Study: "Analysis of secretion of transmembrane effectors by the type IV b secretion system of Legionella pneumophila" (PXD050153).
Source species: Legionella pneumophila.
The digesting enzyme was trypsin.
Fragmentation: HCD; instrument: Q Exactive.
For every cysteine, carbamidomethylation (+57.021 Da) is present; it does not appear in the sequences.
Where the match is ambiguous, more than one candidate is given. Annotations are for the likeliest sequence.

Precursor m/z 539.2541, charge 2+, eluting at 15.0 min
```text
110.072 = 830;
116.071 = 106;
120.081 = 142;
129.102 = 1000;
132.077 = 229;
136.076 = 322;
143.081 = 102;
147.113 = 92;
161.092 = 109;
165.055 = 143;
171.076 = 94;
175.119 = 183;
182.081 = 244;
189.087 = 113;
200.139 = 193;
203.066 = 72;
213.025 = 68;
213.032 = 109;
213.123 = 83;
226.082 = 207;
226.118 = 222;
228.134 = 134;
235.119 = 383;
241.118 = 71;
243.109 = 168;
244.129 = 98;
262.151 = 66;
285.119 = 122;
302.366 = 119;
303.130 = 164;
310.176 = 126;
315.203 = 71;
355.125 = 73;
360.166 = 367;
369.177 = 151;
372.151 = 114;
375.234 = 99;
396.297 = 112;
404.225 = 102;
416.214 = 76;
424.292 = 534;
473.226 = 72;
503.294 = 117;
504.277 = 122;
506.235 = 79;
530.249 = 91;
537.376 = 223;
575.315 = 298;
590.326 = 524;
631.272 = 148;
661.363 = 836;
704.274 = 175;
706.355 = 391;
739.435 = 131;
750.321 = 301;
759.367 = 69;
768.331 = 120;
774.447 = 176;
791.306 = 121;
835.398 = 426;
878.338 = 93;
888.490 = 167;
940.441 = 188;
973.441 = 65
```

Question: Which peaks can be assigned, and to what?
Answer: 175.119: y1, 262.151: y2, 375.234: y3, 504.277: y4, 575.315: y5, 706.355: y6, 835.398: y7, 243.109: b2, 372.151: b3, 244.129: y4-NH3++, 473.226: y8-H2O++, 226.082: b2-NH3, 355.125: b3-NH3, 530.249: precursor-H2O++

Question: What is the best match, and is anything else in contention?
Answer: {"NQEMAELSR": "99%"}